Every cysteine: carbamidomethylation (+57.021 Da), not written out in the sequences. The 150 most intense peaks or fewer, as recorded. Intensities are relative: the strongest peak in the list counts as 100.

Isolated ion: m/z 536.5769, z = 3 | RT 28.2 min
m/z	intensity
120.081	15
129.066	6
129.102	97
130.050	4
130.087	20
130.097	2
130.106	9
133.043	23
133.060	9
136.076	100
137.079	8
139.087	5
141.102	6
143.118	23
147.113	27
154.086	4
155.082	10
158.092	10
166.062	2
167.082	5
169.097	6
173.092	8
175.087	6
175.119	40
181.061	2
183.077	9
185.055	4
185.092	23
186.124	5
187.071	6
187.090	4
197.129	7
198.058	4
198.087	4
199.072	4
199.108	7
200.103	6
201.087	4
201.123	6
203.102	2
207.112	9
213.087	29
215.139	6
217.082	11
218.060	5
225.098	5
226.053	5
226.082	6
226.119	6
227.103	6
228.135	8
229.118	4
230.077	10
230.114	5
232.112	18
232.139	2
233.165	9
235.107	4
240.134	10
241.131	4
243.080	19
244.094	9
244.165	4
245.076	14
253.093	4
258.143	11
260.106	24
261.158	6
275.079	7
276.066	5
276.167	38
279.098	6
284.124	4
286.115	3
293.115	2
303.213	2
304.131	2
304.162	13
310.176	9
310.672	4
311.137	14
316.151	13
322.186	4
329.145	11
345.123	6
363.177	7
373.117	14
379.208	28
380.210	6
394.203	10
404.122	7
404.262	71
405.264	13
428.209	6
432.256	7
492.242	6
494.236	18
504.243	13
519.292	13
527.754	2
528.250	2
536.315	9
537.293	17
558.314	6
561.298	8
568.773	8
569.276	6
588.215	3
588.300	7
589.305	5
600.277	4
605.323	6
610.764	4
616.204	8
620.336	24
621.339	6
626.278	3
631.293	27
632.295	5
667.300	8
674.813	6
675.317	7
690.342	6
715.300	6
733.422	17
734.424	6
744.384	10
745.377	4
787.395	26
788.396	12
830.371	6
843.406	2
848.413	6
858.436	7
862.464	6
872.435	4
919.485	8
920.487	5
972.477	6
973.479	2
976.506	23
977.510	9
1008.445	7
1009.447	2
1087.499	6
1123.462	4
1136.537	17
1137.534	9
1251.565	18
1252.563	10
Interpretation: VCPDCGGELTDTRK
P(correct): 99%
Modifications: only the fixed ones | Molecular formula: C63H106N20O25S2 | Calculated mass: 1606.7079 Da | Share of listed intensity explained: 34% | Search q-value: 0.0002 | Protein match: Glycine--tRNA ligase (glyQS, Q73RR5) | Residues: 114-127 | Organism: Treponema denticola | Neutral mass: 1606.709 Da | Stretches of unproven order: V1-C2
Explained peaks:
129.102,y1-H2O
130.087,y1-NH3
133.043,Imm-C(cam)
147.113,y1
226.082,GGE-H2O internal
232.112,a2
244.094,GGE internal
260.106,b2
275.079,CGG internal
303.213,y2
310.672,y5^2+
373.117,CPD internal
404.122,CGGE internal
404.262,y3
405.264,y3 13C
519.292,y4
568.773,y10^2+
569.276,y10^2+ 13C
616.204,PDCGGE internal
620.336,y5
621.339,y5 13C
674.813,y12^2+
675.317,y12^2+ 13C
733.422,y6
734.424,y6 13C
862.464,y7
919.485,y8
920.487,y8 13C
976.506,y9
977.510,y9 13C
1136.537,y10
1137.534,y10 13C
1251.565,y11
1252.563,y11 13C

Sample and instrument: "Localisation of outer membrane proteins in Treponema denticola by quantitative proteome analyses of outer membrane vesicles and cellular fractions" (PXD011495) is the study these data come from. Organism: Treponema denticola ATCC 35405. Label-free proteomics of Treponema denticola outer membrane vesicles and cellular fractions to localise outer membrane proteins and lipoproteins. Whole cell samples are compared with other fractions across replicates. Sample details: strain: ATCC 35405. Enzyme used for proteolysis: trypsin. Spectrometer: Q Exactive.